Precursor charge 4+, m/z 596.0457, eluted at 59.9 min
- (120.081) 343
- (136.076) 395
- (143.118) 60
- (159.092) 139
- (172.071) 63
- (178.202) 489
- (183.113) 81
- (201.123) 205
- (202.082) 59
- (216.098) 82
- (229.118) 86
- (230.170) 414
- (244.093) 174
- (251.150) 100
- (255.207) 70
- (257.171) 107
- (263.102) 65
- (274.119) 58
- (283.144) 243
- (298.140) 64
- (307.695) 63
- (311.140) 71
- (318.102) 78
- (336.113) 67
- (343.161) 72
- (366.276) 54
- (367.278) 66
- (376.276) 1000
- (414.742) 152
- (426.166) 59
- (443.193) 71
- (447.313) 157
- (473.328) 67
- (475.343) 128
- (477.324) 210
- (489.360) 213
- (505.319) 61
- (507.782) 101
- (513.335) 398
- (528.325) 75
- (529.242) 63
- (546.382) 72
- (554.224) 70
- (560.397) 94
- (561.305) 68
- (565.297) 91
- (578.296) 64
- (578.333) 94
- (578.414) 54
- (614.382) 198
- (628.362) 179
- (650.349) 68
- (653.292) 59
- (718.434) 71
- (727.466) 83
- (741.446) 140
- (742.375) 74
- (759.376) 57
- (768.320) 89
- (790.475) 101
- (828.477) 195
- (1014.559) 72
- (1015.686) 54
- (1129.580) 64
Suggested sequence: YFDQVDISNGLDWSLDHK(tmt)
Assignment confidence: confident, 99%
Mods: a TMT 6/10/11-plex tag on K18
Calculated mass: 2380.1538 Da
Precursor error: -0.1 ppm
Explained intensity: 63%
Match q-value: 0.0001
Source protein: Regucalcin (Rgn, Q64374)
Residues: 146-163
Protein's organism: Mus musculus
Residues the ladder does not order: Y1-F2, I7-N9, G10-L11
Fragment annotation:
- (120.081) 343 immonium F
- (136.076) 395 immonium Y
- (143.118) 60 ?
- (159.092) 139 immonium W
- (172.071) 63 internal-NG
- (178.202) 489 ?
- (183.113) 81 internal-IS-H2O
- (201.123) 205 internal-IS
- (202.082) 59 internal-SN
- (216.098) 82 internal-DQ-CO
- (229.118) 86 internal-DI
- (230.170) 414 cleaved tag
- (244.093) 174 internal-DQ
- (251.150) 100 ?
- (255.207) 70 ?
- (257.171) 107 y2++
- (263.102) 65 internal-FD
- (274.119) 58 internal-WS
- (283.144) 243 a2
- (298.140) 64 ?
- (307.695) 63 ?
- (311.140) 71 b2
- (318.102) 78 ?
- (336.113) 67 ?
- (343.161) 72 internal-DQV
- (366.276) 54 ?
- (367.278) 66 ?
- (376.276) 1000 y1
- (414.742) 152 y5++
- (426.166) 59 b3
- (443.193) 71 ?
- (447.313) 157 ?
- (473.328) 67 ?
- (475.343) 128 ?
- (477.324) 210 ?
- (489.360) 213 ?
- (505.319) 61 ?
- (507.782) 101 y6++
- (513.335) 398 y2
- (528.325) 75 ?
- (529.242) 63 ?
- (546.382) 72 ?
- (554.224) 70 b4
- (560.397) 94 ?
- (561.305) 68 ?
- (565.297) 91 y7++
- (578.296) 64 ?
- (578.333) 94 ?
- (578.414) 54 ?
- (614.382) 198 ?
- (628.362) 179 y3
- (650.349) 68 y9++
- (653.292) 59 b5
- (718.434) 71 ?
- (727.466) 83 ?
- (741.446) 140 y4
- (742.375) 74 y11-NH3++
- (759.376) 57 ?
- (768.320) 89 b6
- (790.475) 101 ?
- (828.477) 195 y5
- (1014.559) 72 y6
- (1015.686) 54 ?
- (1129.580) 64 y7

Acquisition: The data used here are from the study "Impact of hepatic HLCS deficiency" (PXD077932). In terms of species, the sample is from Mus musculus. Conditions of this sample: run type: fraction series; material: liver; genotype: Hlcs floxed; time: 24 h fasted; tmt mix: eGFP-injected control and iCre-injected Hlcs liver knockout; fraction: 1. Protease used: trypsin. Spectra were acquired by HCD fragmentation; the instrument was Orbitrap Fusion Lumos.